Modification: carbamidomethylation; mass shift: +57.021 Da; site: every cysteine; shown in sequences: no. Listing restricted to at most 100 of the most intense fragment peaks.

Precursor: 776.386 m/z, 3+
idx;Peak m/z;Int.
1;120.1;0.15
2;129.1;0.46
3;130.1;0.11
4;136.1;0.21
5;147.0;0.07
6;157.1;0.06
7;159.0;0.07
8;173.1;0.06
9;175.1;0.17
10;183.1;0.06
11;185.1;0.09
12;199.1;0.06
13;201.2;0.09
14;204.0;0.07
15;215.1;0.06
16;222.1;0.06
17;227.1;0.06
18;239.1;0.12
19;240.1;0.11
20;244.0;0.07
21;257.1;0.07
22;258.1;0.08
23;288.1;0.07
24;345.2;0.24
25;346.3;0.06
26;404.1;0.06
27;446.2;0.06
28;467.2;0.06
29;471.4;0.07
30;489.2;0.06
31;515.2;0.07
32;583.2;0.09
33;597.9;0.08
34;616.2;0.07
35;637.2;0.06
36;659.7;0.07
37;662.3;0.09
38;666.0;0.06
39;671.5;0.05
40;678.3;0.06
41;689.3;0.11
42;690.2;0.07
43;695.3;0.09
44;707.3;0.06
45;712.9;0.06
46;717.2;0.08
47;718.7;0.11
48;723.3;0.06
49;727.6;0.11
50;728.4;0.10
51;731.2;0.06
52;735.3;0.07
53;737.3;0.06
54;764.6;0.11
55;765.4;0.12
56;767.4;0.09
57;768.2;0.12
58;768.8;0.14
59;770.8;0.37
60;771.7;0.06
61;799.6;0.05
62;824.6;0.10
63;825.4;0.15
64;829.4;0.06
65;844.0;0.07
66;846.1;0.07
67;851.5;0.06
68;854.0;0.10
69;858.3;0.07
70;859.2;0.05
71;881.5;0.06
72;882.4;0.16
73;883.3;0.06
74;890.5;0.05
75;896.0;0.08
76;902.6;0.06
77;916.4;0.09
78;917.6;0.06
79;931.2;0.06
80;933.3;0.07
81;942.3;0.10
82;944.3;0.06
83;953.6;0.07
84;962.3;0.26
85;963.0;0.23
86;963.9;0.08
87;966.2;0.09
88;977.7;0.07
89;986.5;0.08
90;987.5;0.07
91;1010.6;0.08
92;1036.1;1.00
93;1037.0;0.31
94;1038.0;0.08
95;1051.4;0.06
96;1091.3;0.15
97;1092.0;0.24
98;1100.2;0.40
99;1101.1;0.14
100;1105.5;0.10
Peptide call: KQFCDLFALAAEEDTTVGRR - 0.99
PTMs: only the fixed ones; Formula: C100H159N29O33S; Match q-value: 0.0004; Species: Drosophila melanogaster
Fragment assignments: imm. F = 120.1, b(2)^2 = 129.1, y(1) = 175.1, b(2)-H2O = 239.1, b(2) = 257.1, y(6)^2 = 345.2, b(3) = 404.1, b(10)^2 = 597.9, b(5)-NH3 = 662.3, y(6) = 689.3, y(13)^2 = 695.3, b(19)^3 = 718.7, y(14)^2 = 768.8, prec-H2O^3 = 770.8, y(15)^2 = 825.4, y(16)^2 = 882.4, y(8)-NH3 = 916.4, y(8)-NH3 iso1 = 917.6, y(8) = 933.3, y(17)^2 = 963.0, b(8) = 1010.6, y(18)^2 = 1036.1, y(19)-H2O^2 = 1091.3, y(19)^2 = 1100.2, b(9)-H2O = 1105.5

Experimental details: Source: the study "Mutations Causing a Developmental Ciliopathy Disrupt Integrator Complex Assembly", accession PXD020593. The study's record names Drosophila melanogaster and Homo sapiens. Sample details: strain: S2. Digest: trypsin. Spectra were acquired on Orbitrap Fusion. Expect fragment mass errors of up to 0.5 m/z.